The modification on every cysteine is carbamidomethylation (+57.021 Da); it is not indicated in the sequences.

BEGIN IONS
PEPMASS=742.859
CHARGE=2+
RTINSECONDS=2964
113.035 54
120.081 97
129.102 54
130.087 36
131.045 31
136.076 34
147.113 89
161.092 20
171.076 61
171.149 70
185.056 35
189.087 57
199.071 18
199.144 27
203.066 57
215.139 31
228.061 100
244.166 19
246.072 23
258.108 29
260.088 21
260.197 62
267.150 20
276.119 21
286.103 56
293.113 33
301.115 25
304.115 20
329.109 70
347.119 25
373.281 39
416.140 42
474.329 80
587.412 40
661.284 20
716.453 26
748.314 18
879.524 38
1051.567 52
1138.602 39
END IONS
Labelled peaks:
129.10 y1-H2O
130.09 y1-NH3
131.05 b1
136.08 Imm-Y
147.11 y1
161.09 int. TS-CO
171.08 int. TS-H2O
189.09 int. TS
215.14 int. IT
228.06 b2-H2O
246.07 b2
260.09 int. SGD
260.20 y2
286.10 int. DTS-H2O
293.11 int. YE
304.12 int. DTS
329.11 b3-H2O
347.12 b3
373.28 y3
416.14 b4-H2O
474.33 y4
587.41 y5
716.45 y6
879.52 y7
1051.57 y9
1138.60 y10
Suggested sequence: (carb)-SDTSGDYEITLLK
Match probability: 99%
Runners-up: none found
Modified residues: carbamylation on the N-terminus
Formula: C63H101N15O26
Calculated monoisotopic mass: 1483.7042 Da
Explained intensity: 70%
Protein match: Annexin A3 (ANXA3, P12429)
Residues: 305-317
Species: Homo sapiens
Observed mass: 1483.703 Da

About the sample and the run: The sample was obtained from Homo sapiens. Sample conditions: material: lung tissue; clinical group: adjacent non-tumor lung; method: label-free LC-MS/MS, Q Exactive, basic reversed-phase fractionation; fraction: bRPLC fraction 08. The protease here was trypsin. Ion dissociation was performed by HCD.